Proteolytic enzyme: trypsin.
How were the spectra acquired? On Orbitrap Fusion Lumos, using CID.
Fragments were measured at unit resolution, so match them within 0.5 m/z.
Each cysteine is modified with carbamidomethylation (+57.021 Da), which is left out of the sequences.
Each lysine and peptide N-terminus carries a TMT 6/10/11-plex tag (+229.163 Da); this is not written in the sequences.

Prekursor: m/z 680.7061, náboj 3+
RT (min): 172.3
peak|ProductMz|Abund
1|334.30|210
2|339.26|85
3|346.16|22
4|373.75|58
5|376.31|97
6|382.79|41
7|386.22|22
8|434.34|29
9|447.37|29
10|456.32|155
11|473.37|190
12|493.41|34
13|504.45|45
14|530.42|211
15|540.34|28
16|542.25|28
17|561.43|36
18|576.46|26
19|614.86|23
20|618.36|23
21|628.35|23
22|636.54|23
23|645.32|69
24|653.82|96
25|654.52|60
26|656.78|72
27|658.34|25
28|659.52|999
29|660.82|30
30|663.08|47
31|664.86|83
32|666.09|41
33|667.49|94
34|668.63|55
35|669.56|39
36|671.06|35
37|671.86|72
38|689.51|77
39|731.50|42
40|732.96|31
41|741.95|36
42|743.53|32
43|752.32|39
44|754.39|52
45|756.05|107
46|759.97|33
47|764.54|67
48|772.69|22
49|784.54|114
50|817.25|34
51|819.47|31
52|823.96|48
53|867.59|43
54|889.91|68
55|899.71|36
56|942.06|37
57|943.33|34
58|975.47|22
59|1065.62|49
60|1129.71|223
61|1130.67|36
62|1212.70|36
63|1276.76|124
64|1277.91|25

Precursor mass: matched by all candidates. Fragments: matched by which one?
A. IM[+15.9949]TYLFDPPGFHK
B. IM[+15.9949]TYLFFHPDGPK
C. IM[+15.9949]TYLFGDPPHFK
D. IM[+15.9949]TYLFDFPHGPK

(D)

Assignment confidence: 99%
Assignments:
| m/z | ion |
|---|---|
| 334.30 | y4^2 |
| 376.31 | y1 |
| 382.79 | y5^2 |
| 456.32 | y6^2 or y2-NH3 |
| 473.37 | y2 |
| 530.42 | y3 |
| 667.49 | y4 |
| 754.39 | b4 |
| 756.05 | b10^2 |
| 764.54 | y5 |
| 784.54 | b11^2 |
| 867.59 | b5 |
| 1129.71 | b7 |
| 1130.67 | b7 13C |
| 1276.76 | b8 |
| 1277.91 | b8 13C |